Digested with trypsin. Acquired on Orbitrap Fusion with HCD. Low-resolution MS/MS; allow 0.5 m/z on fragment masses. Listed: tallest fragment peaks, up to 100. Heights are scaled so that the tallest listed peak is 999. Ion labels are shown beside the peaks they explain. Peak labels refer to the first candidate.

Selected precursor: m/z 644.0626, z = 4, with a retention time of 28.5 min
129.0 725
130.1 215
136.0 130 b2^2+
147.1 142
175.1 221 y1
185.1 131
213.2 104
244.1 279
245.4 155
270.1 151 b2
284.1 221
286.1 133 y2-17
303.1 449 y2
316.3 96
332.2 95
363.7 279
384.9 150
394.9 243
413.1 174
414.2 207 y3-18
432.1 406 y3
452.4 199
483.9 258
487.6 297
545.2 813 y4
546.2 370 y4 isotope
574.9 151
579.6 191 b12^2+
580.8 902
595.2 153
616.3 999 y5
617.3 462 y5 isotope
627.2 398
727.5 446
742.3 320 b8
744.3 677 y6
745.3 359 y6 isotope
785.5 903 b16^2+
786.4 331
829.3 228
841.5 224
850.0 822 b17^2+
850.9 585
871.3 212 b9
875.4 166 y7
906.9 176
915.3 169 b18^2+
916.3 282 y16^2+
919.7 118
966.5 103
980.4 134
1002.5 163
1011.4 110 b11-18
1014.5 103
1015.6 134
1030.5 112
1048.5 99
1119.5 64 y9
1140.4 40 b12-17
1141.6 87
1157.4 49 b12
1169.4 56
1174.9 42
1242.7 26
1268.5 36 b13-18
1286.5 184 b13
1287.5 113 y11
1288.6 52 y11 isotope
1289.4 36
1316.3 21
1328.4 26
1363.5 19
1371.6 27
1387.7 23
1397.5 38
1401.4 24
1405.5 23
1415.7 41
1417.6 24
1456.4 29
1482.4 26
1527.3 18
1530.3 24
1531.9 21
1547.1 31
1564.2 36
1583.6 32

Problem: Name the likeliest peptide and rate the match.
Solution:
* LRAEGGASEGTKEPADEMQALEQR (99%)

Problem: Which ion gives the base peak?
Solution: The peak at m/z 616.3 is assigned to y5, which represents the last 5 residues (ALEQR), charge 1+.

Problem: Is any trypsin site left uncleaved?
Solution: Uncut after R2 and K12; total 2.

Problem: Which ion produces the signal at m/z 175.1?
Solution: The ion observed at m/z 175.1 is y1. It represents the last residue (R), charge 1+.